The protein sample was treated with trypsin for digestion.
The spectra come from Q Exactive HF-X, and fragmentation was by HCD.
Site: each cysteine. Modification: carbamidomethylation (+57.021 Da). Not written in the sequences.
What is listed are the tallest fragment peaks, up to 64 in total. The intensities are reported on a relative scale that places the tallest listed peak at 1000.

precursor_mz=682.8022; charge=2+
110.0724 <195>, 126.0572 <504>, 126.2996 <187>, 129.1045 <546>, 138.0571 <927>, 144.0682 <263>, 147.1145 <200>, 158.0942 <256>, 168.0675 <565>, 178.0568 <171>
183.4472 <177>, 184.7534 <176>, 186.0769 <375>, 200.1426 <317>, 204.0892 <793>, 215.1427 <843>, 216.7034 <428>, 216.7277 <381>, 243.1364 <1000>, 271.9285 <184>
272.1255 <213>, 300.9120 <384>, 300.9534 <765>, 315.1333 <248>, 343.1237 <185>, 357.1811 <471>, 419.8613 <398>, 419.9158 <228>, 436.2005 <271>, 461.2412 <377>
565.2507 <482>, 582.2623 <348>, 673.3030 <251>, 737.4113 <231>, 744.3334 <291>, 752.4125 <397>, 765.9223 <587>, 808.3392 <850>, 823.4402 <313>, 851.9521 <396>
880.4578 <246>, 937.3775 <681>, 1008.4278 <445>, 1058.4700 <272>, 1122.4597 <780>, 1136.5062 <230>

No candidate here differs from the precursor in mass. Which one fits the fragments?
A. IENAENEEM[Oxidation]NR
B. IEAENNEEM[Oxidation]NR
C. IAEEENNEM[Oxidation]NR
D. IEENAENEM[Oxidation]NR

Which one? A, IENAENEEM[Oxidation]NR.

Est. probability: 99%
Marked peaks:
* 436.2005 = y3+
* 565.2507 = y4+
* 808.3392 = y6+
* 937.3775 = y7+
* 1122.4597 = y9+
* 243.1364 = b2+
* 357.1811 = b3+
* 158.0942 = y1-NH3+
* 744.3334 = y6-CH4SO+
* 215.1427 = a2+
* 315.1333 = ENA internal